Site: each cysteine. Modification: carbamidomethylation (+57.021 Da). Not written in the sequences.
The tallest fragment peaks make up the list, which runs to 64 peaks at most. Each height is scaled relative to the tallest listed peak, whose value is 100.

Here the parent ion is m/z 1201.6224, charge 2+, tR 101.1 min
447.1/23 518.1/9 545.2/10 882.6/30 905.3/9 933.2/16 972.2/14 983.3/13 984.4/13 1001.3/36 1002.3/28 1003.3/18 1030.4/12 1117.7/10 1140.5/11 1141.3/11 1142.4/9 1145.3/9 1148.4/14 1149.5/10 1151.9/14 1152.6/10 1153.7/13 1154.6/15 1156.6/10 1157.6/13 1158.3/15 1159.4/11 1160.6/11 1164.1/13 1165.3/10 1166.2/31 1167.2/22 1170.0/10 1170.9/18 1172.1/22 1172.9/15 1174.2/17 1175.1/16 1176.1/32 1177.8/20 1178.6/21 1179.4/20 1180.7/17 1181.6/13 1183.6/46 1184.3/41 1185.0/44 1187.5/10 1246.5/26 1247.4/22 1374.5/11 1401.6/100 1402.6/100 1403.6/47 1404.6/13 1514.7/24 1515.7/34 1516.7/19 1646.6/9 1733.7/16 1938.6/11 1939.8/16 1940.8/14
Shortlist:
  WADSPISMLPIYQELIEAGLR: 90%
Modifications: none; Chemical formula: C110H172N26O32S; Precursor mass error: -2.0 ppm; Stretches of unproven order: W1-S4, P5-M8, P10-Y12, Q13-I16, E17-R21
Assigned peaks: 545.2 (y5), 1401.6 (y12), 1514.7 (y13), 972.2 (y17++), 1001.3 (b9), 1374.5 (b12), 983.3 (b9-H2O), 1002.3 (b9 isotope), 1402.6 (y12 isotope)

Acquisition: The enzyme used for digestion was trypsin. Peptide fragmentation: CID. Low-resolution MS/MS; allow 0.5 m/z on fragment masses.